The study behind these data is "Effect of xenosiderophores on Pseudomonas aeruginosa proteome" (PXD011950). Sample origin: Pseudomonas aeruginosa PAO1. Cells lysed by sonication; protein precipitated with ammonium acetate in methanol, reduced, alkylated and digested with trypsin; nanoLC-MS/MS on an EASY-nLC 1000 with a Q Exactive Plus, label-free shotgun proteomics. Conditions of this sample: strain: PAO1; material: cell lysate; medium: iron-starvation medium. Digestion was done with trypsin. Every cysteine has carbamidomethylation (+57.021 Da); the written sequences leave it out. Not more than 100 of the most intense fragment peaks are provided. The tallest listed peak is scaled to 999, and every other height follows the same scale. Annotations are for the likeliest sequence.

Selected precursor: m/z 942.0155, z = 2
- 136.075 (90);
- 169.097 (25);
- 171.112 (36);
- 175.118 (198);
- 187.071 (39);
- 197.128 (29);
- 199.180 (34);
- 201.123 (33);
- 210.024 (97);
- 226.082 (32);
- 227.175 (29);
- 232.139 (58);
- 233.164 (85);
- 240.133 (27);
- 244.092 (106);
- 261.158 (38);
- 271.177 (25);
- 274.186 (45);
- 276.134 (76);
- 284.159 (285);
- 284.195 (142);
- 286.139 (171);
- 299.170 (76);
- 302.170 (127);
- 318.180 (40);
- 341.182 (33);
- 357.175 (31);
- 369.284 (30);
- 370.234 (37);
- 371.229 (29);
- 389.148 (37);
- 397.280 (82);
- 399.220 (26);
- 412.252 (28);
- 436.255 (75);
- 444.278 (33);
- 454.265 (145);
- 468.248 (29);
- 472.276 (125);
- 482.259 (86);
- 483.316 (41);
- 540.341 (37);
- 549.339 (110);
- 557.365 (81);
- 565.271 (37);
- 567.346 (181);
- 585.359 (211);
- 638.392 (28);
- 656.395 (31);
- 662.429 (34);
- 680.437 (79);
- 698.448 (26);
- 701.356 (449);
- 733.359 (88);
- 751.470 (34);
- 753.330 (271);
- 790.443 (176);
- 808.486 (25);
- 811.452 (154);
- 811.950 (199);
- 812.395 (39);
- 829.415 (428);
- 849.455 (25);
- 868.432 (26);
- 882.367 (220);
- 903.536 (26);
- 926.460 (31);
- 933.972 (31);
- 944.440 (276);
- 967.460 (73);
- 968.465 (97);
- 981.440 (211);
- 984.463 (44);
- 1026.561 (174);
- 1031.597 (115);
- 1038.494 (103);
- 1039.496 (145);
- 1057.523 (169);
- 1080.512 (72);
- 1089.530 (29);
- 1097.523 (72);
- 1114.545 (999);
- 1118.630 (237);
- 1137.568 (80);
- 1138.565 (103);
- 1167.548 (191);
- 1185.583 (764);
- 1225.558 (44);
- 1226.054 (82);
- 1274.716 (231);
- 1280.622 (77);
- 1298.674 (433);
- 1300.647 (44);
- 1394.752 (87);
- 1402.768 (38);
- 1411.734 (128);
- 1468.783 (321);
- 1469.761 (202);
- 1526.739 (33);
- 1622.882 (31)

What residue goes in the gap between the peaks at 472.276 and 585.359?
Delta = 113.083; match: leucine or isoleucine (L/I) (residue mass 113.084).

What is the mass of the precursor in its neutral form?
The expression (m/z − 1.00728) × 2 evaluates to 1882.016 Da.

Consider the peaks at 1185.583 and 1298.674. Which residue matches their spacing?
The residue mass of leucine or isoleucine (L/I) is 113.084, which matches the gap of 113.091.

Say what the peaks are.
y1 +R at 175.118; y2 +V at 274.186; y7 at 701.356; y8 +Q at 829.415; y9 +D at 944.440; y10 +L at 1057.523; y11 +G at 1114.545; y12 +A at 1185.583; y13 +L at 1298.674; y15 +GL at 1468.783; b3 +STL at 302.170; b5 +LG at 472.276; b6 +L at 585.359; b7 +L at 698.448; y8-NH3 at 812.395; y11-NH3 at 1097.523; b3-H2O at 284.159; b5-H2O at 454.265; b6-H2O at 567.346; b7-H2O at 680.437; b8-H2O at 751.470; b9-H2O at 808.486; a5 at 444.278; a6 at 557.365; int. LG at 171.112; int. LL-CO at 199.180; int. LL at 227.175; int. DQ at 244.092; int. LLG at 284.195; int. LDQ at 357.175; int. LLGL at 397.280

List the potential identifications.
STLLGLLAGLDQPSGGEVR, 99%
Likely also present: EGVITVEEGSGLENELSVVEGMQFDR [z=3] - b2 at 187.071; b3 at 286.139; b4 at 399.220; y4 at 565.271; y6 at 753.330; y8 at 981.440; y9 at 1080.512; y10 at 1167.548; y11 at 1280.622